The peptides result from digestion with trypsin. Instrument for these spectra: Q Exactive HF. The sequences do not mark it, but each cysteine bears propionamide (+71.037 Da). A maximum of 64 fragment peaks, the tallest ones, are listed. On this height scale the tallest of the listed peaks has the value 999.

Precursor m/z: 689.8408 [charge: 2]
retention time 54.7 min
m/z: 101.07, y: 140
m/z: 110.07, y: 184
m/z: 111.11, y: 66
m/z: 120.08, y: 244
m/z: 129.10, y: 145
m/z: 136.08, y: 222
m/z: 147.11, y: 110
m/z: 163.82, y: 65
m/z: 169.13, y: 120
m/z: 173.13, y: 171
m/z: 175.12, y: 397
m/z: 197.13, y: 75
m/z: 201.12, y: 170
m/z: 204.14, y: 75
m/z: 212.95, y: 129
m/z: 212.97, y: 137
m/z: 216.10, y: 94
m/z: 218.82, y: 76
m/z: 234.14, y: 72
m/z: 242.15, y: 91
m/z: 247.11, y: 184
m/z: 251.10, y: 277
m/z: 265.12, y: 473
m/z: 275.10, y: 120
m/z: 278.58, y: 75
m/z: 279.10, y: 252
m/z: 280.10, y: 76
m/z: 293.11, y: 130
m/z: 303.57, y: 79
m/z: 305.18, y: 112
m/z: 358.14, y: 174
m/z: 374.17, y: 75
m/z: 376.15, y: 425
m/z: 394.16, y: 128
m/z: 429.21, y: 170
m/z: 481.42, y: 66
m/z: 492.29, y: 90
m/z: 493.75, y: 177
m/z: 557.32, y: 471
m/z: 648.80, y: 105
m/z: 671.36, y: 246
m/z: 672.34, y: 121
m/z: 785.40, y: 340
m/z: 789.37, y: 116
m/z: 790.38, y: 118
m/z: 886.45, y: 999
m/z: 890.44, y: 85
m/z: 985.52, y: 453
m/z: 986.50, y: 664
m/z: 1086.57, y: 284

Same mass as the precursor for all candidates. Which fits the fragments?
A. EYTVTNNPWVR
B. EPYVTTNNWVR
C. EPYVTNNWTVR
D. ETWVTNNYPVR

A

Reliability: confident
Matched peaks: imm Y at 136.08, internal-TV-CO at 173.13, y(1) at 175.12, internal-TV at 201.12, internal-TN at 216.10, a(2) at 265.12, b(2)-H2O at 275.10, b(2) at 293.11, b(3)-H2O at 376.15, b(3) at 394.16, internal-VTNN at 429.21, y(4) at 557.32, y(5) at 671.36, y(6) at 785.40, y(7) at 886.45, y(8) at 985.52, y(9) at 1086.57